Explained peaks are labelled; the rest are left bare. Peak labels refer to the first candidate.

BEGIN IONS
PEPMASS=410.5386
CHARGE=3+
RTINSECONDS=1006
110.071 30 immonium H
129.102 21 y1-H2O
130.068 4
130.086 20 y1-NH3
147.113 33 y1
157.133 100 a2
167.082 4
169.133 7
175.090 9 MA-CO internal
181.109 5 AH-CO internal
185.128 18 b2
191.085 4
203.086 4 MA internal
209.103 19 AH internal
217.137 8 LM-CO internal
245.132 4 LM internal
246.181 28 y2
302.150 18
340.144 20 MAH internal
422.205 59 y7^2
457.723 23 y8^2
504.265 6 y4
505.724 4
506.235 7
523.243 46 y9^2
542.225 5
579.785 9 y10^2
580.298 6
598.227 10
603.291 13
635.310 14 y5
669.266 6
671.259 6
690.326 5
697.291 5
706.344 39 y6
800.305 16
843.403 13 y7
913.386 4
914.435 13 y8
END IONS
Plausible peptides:
1. ALMAHAMEEVK | confident
Modifications: none
Elemental formula: C52H88N14O16S2
Precursor mass error: -0.4 ppm
Bonds covered: 9 of 10
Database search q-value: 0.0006
From protein: KH domain-containing, RNA-binding, signal transduction-associated protein 1 (KHDRBS1, Q07666)
Cleavage: one end was not made by the enzyme
Order not shown by the fragments: none

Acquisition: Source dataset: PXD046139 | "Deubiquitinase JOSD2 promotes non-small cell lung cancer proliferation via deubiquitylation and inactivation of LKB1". The sample derives from Homo sapiens. The sample: material: cell lysate affinity pull-down. Digestion: trypsin. The measurements used Q Exactive Plus as the mass spectrometer and HCD for fragmentation.